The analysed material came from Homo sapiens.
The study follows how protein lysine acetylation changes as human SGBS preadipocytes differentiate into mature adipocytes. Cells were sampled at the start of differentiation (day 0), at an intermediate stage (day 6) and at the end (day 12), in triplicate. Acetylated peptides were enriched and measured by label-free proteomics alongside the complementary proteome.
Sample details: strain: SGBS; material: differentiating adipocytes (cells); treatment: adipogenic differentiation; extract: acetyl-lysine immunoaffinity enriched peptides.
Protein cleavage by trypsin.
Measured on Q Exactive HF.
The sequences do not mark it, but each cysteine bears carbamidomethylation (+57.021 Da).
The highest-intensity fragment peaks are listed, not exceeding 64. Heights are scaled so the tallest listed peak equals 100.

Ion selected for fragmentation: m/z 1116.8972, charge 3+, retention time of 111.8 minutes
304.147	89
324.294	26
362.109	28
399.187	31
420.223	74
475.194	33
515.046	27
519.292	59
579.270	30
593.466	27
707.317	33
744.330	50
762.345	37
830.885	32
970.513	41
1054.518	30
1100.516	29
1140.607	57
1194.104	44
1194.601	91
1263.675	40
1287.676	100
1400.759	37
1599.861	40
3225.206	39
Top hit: SGLGCSTVLSPEGSAQFAAQIFGLSNHLVWSK (0.90)
Modified residues: only the fixed ones | Elemental formula: C149H230N40O46S | Calculated mass: 3347.6609 Da | Matched intensity: 59% | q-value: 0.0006 | Termini: one end was not made by the enzyme
Peaks accounted for: 420.223 = y3; 519.292 = y4; 970.513 = y8; 1140.607 = y10; 1287.676 = y11; 1400.759 = y12; 1599.861 = y14; 1194.104 = y22^2+; 475.194 = b5; 762.345 = b8; 744.330 = b8-H2O; 1194.601 = y22^2+ isotope